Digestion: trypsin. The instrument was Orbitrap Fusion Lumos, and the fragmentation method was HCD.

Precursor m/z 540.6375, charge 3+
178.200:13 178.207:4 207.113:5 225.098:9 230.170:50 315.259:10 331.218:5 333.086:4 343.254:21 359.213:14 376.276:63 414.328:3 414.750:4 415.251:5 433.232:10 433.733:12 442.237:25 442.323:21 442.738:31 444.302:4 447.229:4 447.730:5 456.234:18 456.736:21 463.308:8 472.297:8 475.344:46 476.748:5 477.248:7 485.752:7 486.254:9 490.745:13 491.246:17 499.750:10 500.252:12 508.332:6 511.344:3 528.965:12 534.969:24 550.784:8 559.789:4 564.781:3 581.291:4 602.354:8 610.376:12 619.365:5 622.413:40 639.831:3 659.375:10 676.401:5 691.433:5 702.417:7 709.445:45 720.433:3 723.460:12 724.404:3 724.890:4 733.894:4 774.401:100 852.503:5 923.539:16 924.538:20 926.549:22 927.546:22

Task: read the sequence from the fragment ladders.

Charge 3+ and m/z 540.6375 put the neutral mass of the precursor at 1618.891 Da.

y ladder, starting at 19.018 for water plus a proton, read from the C-terminus:
y1 376.276: +357.258 = K(+229.16)
y2 475.344: +99.068 = V
y3 622.413: +147.069 = F
y4 709.445: +87.032 = S
What remains between the final y ion and the whole peptide (MH+)? 910.45 = a gap of unknown composition

b series, reading in from the N-terminus, initial value a proton (1.007):
b1 343.254: +342.247 = L/I with the terminal +229.16
b2 442.323: +99.069 = V
b3 602.354: +160.031 = C(+57.02)
b4 659.375: +57.021 = G
b5 774.401: +115.026 = D

Given the precursor mass, the b ion at 774.401 and the y ion at 709.445 break bonds that are 137.06 apart: H

The peptide in the match is [TMT6plex]-LVC[Carbamidomethyl]GDHSFVK[TMT6plex], at 1618.891 Da by calculation. The ladders do not distinguish L from I.

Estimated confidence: 99%
Assigned peaks:
- HS internal, 225.098
- whole tag, 230.170
- a1, 315.259
- C[Carbamidomethyl]GD internal, 333.086
- b1, 343.254
- y1, 376.276
- a2, 414.328
- y5-H2O(2+), 414.750
- b2, 442.323
- b6-H2O(2+), 447.229
- b6(2+), 456.234
- y2, 475.344
- b7-H2O(2+), 490.745
- b7(2+), 499.750
- b7(2+) 13C, 500.252
- b3, 602.354
- y3, 622.413
- b4, 659.375
- y4-H2O, 691.433
- y4, 709.445
- b5, 774.401